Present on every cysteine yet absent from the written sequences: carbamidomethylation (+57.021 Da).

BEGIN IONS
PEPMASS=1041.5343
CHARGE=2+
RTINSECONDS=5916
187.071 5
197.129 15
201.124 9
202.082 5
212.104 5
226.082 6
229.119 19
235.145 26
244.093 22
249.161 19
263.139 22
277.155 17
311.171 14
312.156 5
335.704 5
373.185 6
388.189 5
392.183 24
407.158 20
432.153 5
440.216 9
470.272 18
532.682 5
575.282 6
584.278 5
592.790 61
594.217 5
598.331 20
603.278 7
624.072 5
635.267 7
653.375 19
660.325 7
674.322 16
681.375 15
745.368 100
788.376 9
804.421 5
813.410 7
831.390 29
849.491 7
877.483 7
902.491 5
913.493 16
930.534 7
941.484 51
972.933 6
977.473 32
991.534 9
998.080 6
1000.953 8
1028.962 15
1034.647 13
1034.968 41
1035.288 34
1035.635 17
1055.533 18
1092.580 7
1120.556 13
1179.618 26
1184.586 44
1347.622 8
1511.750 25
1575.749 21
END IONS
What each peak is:
internal-PVN 311.171
internal-YLD 392.183
internal-NEY 407.158
internal-PVNE 440.216
b4 470.272
b10-NH3^2+ 584.278
b10^2+ 592.790
b5 598.331
internal-PVNEY 603.278
b11^2+ 674.322
b6 745.368
b13^2+ 788.376
a8 913.493
b8 941.484
b9-CH4SO 991.534
b9 1055.533
b10 1184.586
b13-CH4SO 1511.750
b13 1575.749
Proposed peptide: ARLEQM[+15.9949]PVNEYLDLYVI
Match confidence: near certain, 99%
Chemical formula: C94H148N22O29S; Calculated mass: 2081.0503 Da; Precursor error: +1.8 ppm; Intensity explained: 47%; Cleavages seen: 8 of 16; Residues whose order the peaks leave open: A1-E4, P7-V8, L12-D13, L14-I17

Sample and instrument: Proteomics of empty E. coli prey bdelloplasts left after predation by a Bdellovibrio bacteriovorus mutant lacking the MIDAS adhesin gene bd0875. The aim was to show that predator proteins secreted during failed invasion remain in the dead prey. A single enriched sample was analysed. Recorded for this sample: organism: Escherichia coli prey with Bdellovibrio bacteriovorus predator; strain: B. bacteriovorus HD100 Δbd0875 on E. coli S17-1; material: empty bdelloplasts enriched by Percoll gradient; genotype: predator deletion of bd0875 (MIDAS adhesin). Proteolysis: trypsin. MS instrument: Q Exactive | fragmentation: HCD.